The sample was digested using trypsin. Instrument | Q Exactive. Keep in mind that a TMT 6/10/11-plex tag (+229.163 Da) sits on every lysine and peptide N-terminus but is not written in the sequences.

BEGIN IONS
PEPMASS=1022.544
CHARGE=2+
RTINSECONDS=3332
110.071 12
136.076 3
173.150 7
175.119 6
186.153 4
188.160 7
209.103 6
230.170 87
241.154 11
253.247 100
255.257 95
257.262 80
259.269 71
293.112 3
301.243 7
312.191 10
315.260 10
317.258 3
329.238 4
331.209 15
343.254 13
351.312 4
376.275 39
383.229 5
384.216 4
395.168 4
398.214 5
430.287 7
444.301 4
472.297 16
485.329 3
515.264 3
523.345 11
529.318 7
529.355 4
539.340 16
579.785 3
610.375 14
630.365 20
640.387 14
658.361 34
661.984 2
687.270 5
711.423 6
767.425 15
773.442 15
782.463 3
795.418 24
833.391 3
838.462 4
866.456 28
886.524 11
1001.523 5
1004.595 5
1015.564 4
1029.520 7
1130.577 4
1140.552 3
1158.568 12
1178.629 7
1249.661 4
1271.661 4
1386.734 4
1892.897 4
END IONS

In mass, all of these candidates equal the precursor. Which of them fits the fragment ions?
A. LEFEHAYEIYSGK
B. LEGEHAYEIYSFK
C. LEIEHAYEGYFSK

LEGEHAYEIYSFK (B).

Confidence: secure
Assigned peaks: 110.071: Imm-H; 136.076: Imm-Y; 230.170: tag ion; 315.260: a1+; 343.254: b1+; 376.275: y1+; 395.168: int GEHA; 444.301: a2+; 472.297: b2+; 515.264: b7++; 523.345: y2+; 529.318: b3+; 579.785: b8++; 610.375: y3+; 630.365: a4+; 658.361: b4+; 767.425: a5+; 773.442: y4+; 795.418: b5+; 838.462: a6+; 866.456: b6+; 886.524: y5+; 1001.523: a7+; 1015.564: y6+; 1029.520: b7+; 1140.552: b8-H2O+; 1158.568: b8+; 1178.629: y7+; 1249.661: y8+; 1386.734: y9+